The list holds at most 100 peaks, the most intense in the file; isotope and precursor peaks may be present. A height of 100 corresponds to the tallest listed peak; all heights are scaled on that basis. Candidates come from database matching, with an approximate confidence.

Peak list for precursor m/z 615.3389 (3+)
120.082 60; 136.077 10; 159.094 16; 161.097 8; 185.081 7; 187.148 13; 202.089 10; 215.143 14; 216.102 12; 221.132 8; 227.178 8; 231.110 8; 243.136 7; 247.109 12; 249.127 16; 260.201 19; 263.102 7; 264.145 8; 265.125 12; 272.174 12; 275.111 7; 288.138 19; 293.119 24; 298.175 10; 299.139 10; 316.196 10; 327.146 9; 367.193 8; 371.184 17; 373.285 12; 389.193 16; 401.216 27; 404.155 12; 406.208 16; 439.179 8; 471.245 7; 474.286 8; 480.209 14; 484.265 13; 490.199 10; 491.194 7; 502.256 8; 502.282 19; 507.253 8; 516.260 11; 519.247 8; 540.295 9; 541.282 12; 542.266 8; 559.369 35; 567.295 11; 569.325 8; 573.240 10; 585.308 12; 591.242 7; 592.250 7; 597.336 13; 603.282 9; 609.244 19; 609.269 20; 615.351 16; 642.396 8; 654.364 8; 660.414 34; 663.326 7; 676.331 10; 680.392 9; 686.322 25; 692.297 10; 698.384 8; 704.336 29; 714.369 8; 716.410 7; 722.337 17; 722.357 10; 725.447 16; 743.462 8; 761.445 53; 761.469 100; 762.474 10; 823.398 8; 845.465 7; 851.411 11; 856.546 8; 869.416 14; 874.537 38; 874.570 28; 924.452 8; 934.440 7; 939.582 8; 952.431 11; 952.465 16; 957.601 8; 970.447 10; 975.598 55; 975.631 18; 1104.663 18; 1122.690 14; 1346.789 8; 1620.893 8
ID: TSQYELFTLTTWLLK (99%)
Mods: none | Precursor mass error: +9.8 ppm | Backbone bonds with an ion: 10 of 14 | Protein match: fructose-bisphosphatase (CHLRE_12g510650v5, A8IKQ0) | Measured neutral mass: 1842.995 Da | Stretches of unproven order: T1-Y4, L14-K15
Fragment matches: 120.082 is Imm-F, 975.598 is y8, 761.445 is y6, 874.537 is y7, 559.369 is y4, 660.414 is y5, 704.336 is b6-18, 260.201 is y2, 609.244 is b5, 1104.663 is y9-18, 722.337 is b6, 159.094 is Imm-W, 480.209 is b4, 869.416 is b7, 187.148 is y3^2+, 373.285 is y3, 851.411 is b7-18, 952.431 is b8-18, 970.447 is b8, 136.077 is Imm-Y, 299.139 is b3-18, 957.601 is y8-18, 161.097 is a2, 642.396 is y5-18, 743.462 is y6-18, 856.546 is y7-18, 1346.789 is y11-18, 591.242 is b5-18

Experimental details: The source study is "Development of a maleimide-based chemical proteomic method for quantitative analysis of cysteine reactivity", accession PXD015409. The analysed material came from Chlamydomonas reinhardtii. Protein digestion was performed with trypsin. Spectra from TripleTOF 5600.